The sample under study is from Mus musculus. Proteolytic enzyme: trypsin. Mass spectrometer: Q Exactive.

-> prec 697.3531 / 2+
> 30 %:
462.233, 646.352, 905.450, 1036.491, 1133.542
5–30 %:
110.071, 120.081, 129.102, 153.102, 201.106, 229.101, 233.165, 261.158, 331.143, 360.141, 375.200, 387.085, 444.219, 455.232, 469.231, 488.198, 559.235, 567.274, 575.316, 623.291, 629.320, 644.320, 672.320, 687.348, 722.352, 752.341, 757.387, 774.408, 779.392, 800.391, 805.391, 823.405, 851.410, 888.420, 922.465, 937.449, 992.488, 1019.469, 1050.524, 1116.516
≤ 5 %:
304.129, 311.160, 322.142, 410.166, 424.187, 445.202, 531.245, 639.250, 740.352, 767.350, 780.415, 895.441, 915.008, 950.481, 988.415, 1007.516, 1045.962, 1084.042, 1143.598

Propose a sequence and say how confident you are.
1. FLPMMQAISNNK, 0.99

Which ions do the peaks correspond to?
120.081 (F immonium), 129.102 (y(1)-H2O), 201.106 (internal PM-CO), 229.101 (internal PM), 233.165 (a(2)), 261.158 (b(2)), 331.143 (internal MQA), 360.141 (internal PMM), 375.200 (y(3)), 444.219 (y(4)-H2O), 445.202 (y(4)-NH3), 462.233 (y(4)), 488.198 (internal PMMQ), 559.235 (internal PMMQA), 567.274 (y(10)(2+)), 575.316 (y(5)), 629.320 (y(6)-NH3), 646.352 (y(6)), 672.320 (internal PMMQAI), 757.387 (y(7)-NH3), 774.408 (y(7)), 888.420 (y(8)-NH3), 905.450 (y(8)), 1019.469 (y(9)-NH3), 1036.491 (y(9)), 1116.516 (b(10)-NH3), 1133.542 (b(10))

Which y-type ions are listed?
y3, y4, y5, y6, y7, y8, y9 and y10.

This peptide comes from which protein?
Myosin light chain 1/3, skeletal muscle isoform (Myl1, P05977), residues 107 to 118.

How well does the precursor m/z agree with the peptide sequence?
Taking 697.3520 as the calculated m/z, the error equals +1.6 ppm.